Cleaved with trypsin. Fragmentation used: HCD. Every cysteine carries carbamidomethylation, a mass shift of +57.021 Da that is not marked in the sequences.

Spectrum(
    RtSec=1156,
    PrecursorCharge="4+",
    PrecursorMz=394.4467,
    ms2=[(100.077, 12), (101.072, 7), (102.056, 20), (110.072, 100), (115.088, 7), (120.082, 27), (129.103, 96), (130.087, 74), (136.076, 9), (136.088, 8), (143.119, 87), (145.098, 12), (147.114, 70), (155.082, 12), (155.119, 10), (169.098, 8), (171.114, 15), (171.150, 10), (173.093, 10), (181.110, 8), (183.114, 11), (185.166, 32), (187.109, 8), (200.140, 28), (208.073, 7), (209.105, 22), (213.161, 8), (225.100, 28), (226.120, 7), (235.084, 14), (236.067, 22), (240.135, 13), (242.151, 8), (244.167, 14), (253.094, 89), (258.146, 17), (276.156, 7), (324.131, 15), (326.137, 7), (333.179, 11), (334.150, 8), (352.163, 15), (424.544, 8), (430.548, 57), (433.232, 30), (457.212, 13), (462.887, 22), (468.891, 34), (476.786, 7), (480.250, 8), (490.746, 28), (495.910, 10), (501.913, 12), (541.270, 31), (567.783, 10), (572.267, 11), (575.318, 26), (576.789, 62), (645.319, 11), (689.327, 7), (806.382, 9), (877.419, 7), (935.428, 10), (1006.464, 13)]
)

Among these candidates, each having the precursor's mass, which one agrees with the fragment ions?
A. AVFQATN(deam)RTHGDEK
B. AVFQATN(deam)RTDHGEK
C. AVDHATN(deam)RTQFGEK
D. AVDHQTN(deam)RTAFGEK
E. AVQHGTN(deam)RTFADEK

C. How many b and y ions match? 5 for A, 6 for B, 13 for C, 10 for D and 5 for E.

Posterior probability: 90%
Alternatives: AVDHATNRTQ(deam)FGEK | 10%
Ions assigned under the best match:
101.072: Imm-Q
102.056: Imm-E
110.072: Imm-H
120.082: Imm-F
129.103: y_1-H2O
130.087: y_1-NH3
143.119: a_2
145.098: int AT-CO
147.114: y_1
155.082: int AT-H2O
171.114: b_2
173.093: int AT
181.110: int HA-CO
209.105: int HA
225.100: int DH-CO
253.094: int DH
258.146: a_3
276.156: y_2
324.131: int DHA
333.179: y_3
352.163: int VDH
430.548: y_11+++
433.232: y_7++
468.891: y_12+++
480.250: y_4
490.746: y_8++
501.913: y_13+++
541.270: y_9++
567.783: y_10-H2O++
576.789: y_10++
645.319: y_11++